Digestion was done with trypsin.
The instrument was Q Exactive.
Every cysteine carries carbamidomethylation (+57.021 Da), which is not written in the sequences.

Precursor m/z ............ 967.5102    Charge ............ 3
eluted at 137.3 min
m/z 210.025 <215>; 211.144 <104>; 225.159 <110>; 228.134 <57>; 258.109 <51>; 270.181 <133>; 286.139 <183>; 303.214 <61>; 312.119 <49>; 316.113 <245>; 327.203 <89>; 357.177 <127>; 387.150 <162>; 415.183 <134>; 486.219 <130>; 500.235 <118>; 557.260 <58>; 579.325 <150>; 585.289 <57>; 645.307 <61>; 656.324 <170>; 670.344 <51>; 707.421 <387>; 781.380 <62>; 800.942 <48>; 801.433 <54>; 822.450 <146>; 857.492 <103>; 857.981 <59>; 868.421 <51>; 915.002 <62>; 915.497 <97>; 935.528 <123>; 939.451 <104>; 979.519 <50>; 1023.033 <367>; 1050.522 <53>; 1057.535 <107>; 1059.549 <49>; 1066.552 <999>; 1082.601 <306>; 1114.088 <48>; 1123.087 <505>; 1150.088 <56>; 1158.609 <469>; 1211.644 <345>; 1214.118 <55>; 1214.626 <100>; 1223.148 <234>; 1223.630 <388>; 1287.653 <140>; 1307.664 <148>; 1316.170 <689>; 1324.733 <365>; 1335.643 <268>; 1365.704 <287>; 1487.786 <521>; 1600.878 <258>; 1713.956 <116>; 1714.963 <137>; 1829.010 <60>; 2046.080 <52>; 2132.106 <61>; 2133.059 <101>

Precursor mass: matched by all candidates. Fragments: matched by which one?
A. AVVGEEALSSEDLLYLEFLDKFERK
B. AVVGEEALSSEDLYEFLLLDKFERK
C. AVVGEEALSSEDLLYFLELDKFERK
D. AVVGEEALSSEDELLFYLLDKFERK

Answer A: AVVGEEALSSEDLLYLEFLDKFERK. The b and y ion matches total 29 for A, 25 for B, 27 for C and 23 for D.

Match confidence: 90%
What each peak is:
270.181 → b3+
286.139 → int(VGE)
303.214 → y2+
316.113 → int(GEE)
327.203 → b4+
387.150 → int(GEEA)
415.183 → int(VGEE)
579.325 → y4+
585.289 → b6+
656.324 → b7+
707.421 → y5+
800.942 → y12++
822.450 → y6+
857.492 → y13++
915.002 → y14++
915.497 → y14++ isotope
935.528 → y7+
979.519 → y15++
1023.033 → y16++
1057.535 → y17-H2O++
1066.552 → y17++
1082.601 → y8+
1114.088 → y18-H2O++
1123.087 → y18++
1150.088 → y19-NH3++
1158.609 → y19++
1211.644 → y9+
1214.118 → y20-H2O++
1214.626 → y20-NH3++
1223.148 → y20++
1287.653 → y21++
1307.664 → y22-NH3++
1316.170 → y22++
1324.733 → y10+
1365.704 → y23++
1487.786 → y11+
1600.878 → y12+
1713.956 → y13+
1714.963 → y13+ isotope
1829.010 → y14+
2132.106 → y17+